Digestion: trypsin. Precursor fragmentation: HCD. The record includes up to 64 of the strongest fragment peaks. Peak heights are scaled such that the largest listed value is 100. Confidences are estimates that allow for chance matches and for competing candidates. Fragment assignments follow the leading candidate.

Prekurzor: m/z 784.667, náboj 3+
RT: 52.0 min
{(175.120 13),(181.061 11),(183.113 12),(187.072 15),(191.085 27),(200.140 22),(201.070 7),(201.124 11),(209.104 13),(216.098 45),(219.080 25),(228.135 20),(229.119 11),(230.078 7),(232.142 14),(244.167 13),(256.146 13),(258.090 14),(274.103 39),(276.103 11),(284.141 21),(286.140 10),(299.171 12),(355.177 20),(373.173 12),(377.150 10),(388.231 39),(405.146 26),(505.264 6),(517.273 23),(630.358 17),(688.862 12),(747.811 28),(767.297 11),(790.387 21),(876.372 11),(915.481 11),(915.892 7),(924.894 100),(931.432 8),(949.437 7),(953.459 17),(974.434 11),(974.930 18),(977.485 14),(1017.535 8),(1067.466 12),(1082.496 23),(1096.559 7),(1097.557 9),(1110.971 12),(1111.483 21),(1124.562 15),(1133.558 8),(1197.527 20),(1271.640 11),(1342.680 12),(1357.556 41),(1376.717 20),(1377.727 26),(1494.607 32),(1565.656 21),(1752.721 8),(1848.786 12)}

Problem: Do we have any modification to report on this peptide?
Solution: Reportable modification: yes; carbamidomethylation on C10 and carbamidomethylation on C14.

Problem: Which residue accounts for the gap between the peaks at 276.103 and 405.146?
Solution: That is a gap of 129.043, so it matches glutamate (E) (residue mass 129.043).

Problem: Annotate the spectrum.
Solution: y1 +R = 175.120; y2 +G = 232.142; y4 +GV = 388.231; y5 +E = 517.273; y6 +L = 630.358; y7 +C(+57.02) = 790.387; y8 +Y = 953.459; y9 +E = 1082.496; y10 +D = 1197.527; y11 +C(+57.02) = 1357.556; y12 +H = 1494.607; y12++ = 747.811; y13 +A = 1565.656; y14++ +W = 876.372; y15 +P = 1848.786; y15++ = 924.894; y16++ +V = 974.434; y18++ +GE = 1067.466; y19++ +S = 1110.971; b2 +MS = 219.080; b3 +G = 276.103; b4 +E = 405.146; y15-H2O++ = 915.892; b2-H2O = 201.070; b3-H2O = 258.090; a2 = 191.085; a4 = 377.150; internal GE = 187.072; internal EV-CO = 201.124; internal AH = 209.104; internal EV = 229.119; internal PW-CO = 256.146; internal SGE = 274.103; internal PW = 284.141; internal GEV = 286.140; internal PWA = 355.177; internal SGEV = 373.173; internal PWAHC(+57.02)D = 767.297; y16++ 13C = 974.930; y19++ 13C = 1111.483

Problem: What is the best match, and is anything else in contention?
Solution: MSGEVPWAHC(+57.02)DEYC(+57.02)LEGVGR
Reliability: 0.99

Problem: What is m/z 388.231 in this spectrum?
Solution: It is y4 at m/z 388.231: the last 4 residues (GVGR), charge 1+.

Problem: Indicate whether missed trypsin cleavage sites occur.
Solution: None were missed.

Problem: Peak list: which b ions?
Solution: b2, b3 and b4.

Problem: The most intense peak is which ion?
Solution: m/z 924.894, ion y15++, the last 15 residues (PWAHCDEYCLEGVGR), charge 2+.